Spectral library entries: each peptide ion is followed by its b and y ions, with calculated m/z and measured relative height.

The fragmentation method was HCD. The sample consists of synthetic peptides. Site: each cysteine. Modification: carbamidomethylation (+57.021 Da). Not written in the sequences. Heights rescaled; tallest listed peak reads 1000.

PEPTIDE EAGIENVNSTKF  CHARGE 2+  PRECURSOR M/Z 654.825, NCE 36
166.086 (I=197) [y1]
201.087 (I=479) [b2]
258.108 (I=946) [b3]
294.181 (I=1000) [y2]
371.193 (I=127) [b4]
395.229 (I=363) [y3]
482.261 (I=490) [y4]
500.235 (I=39) [b5]
596.304 (I=870) [y5]
614.278 (I=18) [b6]
695.372 (I=430) [y6]
713.346 (I=26) [b7]
809.415 (I=529) [y7]
938.458 (I=899) [y8]
1051.542 (I=64) [y9]
1108.563 (I=243) [y10]
1179.600 (I=26) [y11]

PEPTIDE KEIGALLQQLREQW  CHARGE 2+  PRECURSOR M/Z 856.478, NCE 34
205.097 (I=121) [y1]
258.145 (I=357) [b2]
333.156 (I=35) [y2]
371.229 (I=478) [b3]
428.250 (I=108) [b4]
462.198 (I=27) [y3]
494.254 (I=18) [y7 2+]
499.287 (I=358) [b5]
612.372 (I=366) [b6]
618.299 (I=397) [y4]
625.883 (I=55) [b11 2+]
690.404 (I=77) [b12 2+]
725.456 (I=186) [b7]
731.383 (I=357) [y5]
754.433 (I=190) [b13 2+]
853.514 (I=92) [b8]
859.442 (I=482) [y6]
981.573 (I=71) [b9]
987.501 (I=842) [y7]
1094.657 (I=49) [b10]
1100.585 (I=1000) [y8]
1213.669 (I=660) [y9]
1250.758 (I=64) [b11]
1284.706 (I=230) [y10]
1341.727 (I=894) [y11]
1379.801 (I=40) [b12]
1454.811 (I=449) [y12]
1583.854 (I=112) [y13]

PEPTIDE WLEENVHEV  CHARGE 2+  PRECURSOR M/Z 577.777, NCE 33
118.086 (I=99) [y1]
300.171 (I=174) [b2]
384.188 (I=1000) [y3]
483.256 (I=92) [y4]
597.299 (I=143) [y5]
726.342 (I=258) [y6]
855.384 (I=627) [y7]
968.468 (I=282) [y8]

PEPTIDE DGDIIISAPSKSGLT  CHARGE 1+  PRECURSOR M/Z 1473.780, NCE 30
288.083 (I=193) [b3]
401.167 (I=496) [b4]
505.298 (I=162) [y5]
514.251 (I=339) [b5]
592.330 (I=46) [y6]
627.335 (I=113) [b6]
689.383 (I=1000) [y7]
714.367 (I=42) [b7]
760.420 (I=254) [y8]
785.404 (I=43) [b8]
847.452 (I=270) [y9]
960.536 (I=80) [y10]

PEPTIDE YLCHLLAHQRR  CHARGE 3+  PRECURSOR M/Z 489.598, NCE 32
175.119 (I=104) [y1]
230.143 (I=2) [y3 2+]
277.155 (I=55) [b2]
298.672 (I=13) [y4 2+]
331.220 (I=5) [y2]
334.191 (I=25) [y5 2+]
390.733 (I=72) [y6 2+]
437.185 (I=18) [b3]
447.275 (I=170) [y7 2+]
459.279 (I=10) [y3]
515.805 (I=381) [y8 2+]
568.787 (I=2) [b9 2+]
574.244 (I=6) [b4]
595.820 (I=1000) [y9 2+]
646.838 (I=7) [b10 2+]
652.362 (I=283) [y10 2+]
667.375 (I=13) [y5]
687.328 (I=7) [b5]
800.412 (I=4) [b6]
893.543 (I=4) [y7]

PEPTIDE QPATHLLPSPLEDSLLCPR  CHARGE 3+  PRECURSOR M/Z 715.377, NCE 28
175.119 (I=31) [y1]
272.172 (I=268) [y2]
329.689 (I=27) [y5 2+]
432.202 (I=625) [y3]
545.286 (I=1000) [y4]
600.308 (I=917) [y10 2+]
643.824 (I=42) [y11 2+]
648.346 (I=41) [b6]
658.370 (I=368) [y5]
692.350 (I=608) [y12 2+]
700.364 (I=31) [b13 2+]
743.880 (I=51) [b14 2+]
745.403 (I=920) [y6]
748.893 (I=30) [y13 2+]
761.430 (I=188) [b7]
860.429 (I=870) [y7]
945.515 (I=82) [b9]
989.472 (I=999) [y8]
1102.556 (I=196) [y9]
1199.609 (I=187) [y10]
1286.641 (I=91) [y11]
1383.694 (I=131) [y12]

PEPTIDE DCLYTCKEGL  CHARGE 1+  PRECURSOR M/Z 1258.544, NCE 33
276.065 (I=830) [b2]
389.149 (I=1000) [b3]
446.261 (I=549) [y4]
552.212 (I=281) [b4]
606.292 (I=459) [y5]
653.260 (I=186) [b5]
707.339 (I=379) [y6]
813.291 (I=84) [b6]
870.403 (I=177) [y7]
983.487 (I=60) [y8]
1070.428 (I=415) [b8]
1127.450 (I=91) [b9]
1143.517 (I=67) [y9]

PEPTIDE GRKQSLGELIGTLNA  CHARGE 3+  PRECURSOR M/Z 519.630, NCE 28
204.098 (I=291) [y2]
214.130 (I=16) [b2]
335.703 (I=14) [b6 2+]
428.735 (I=38) [b8 2+]
470.283 (I=24) [b4]
485.277 (I=254) [b9 2+]
541.819 (I=273) [b10 2+]
570.330 (I=260) [b11 2+]
620.854 (I=1000) [b12 2+]
670.399 (I=35) [b6]
672.380 (I=23) [y13 2+]
677.396 (I=363) [b13 2+]
734.418 (I=155) [b14 2+]
856.464 (I=28) [b8]
969.548 (I=50) [b9]
1082.632 (I=28) [b10]
1139.653 (I=17) [b11]
1240.701 (I=25) [b12]

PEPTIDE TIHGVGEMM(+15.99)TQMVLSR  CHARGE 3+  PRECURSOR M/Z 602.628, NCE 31
175.119 (I=173) [y1]
215.139 (I=91) [b2]
262.151 (I=204) [y2]
352.198 (I=203) [b3]
375.235 (I=364) [y3]
409.219 (I=128) [b4]
413.200 (I=77) [b8 2+]
474.303 (I=610) [y4]
486.717 (I=87) [b9 2+]
508.288 (I=150) [b5]
537.241 (I=80) [b10 2+]
565.309 (I=100) [b6]
601.271 (I=47) [b11 2+]
605.344 (I=1000) [y5]
666.791 (I=28) [b12 2+]
694.352 (I=425) [b7]
733.403 (I=410) [y6]
796.373 (I=26) [y14 2+]
825.392 (I=458) [b8]
834.450 (I=465) [y7]
972.428 (I=139) [b9]
981.486 (I=54) [y8]
1073.475 (I=34) [b10]
1201.534 (I=26) [b11]

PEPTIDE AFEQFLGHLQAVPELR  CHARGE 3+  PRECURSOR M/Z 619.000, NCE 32
175.119 (I=105) [y1]
219.113 (I=501) [b2]
257.653 (I=107) [y4 2+]
288.203 (I=217) [y2]
307.187 (I=10) [y5 2+]
348.155 (I=99) [b3]
417.246 (I=36) [y3]
476.214 (I=38) [b4]
514.298 (I=1000) [y4]
531.806 (I=183) [y9 2+]
560.317 (I=317) [y10 2+]
586.298 (I=12) [b10 2+]
613.367 (I=182) [y5]
616.859 (I=291) [y11 2+]
623.282 (I=31) [b5]
684.404 (I=349) [y6]
690.393 (I=528) [y12 2+]
736.366 (I=13) [b6]
754.423 (I=188) [y13 2+]
793.388 (I=14) [b7]
812.462 (I=391) [y7]
818.944 (I=483) [y14 2+]
892.478 (I=20) [y15 2+]
925.547 (I=348) [y8]
930.447 (I=16) [b8]
1043.531 (I=12) [b9]
1062.605 (I=63) [y9]
1119.627 (I=177) [y10]
1171.589 (I=22) [b10]
1232.711 (I=34) [y11]
1242.627 (I=21) [b11]
1379.779 (I=27) [y12]

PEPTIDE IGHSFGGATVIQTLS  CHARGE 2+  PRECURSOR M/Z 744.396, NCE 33
106.050 (I=32) [y1]
110.071 (I=102) [immonium H]
171.113 (I=37) [b2]
219.134 (I=166) [y2]
308.172 (I=202) [b3]
320.182 (I=43) [y3]
395.204 (I=136) [b4]
414.704 (I=145) [b9 2+]
448.240 (I=60) [y4]
464.238 (I=313) [b10 2+]
520.780 (I=135) [b11 2+]
542.272 (I=118) [b5]
584.809 (I=30) [b12 2+]
599.294 (I=54) [b6]
635.333 (I=98) [b13 2+]
656.315 (I=85) [b7]
727.352 (I=298) [b8]
828.400 (I=493) [b9]
927.468 (I=1000) [b10]
1040.552 (I=624) [b11]
1168.611 (I=134) [b12]
1269.659 (I=52) [b13]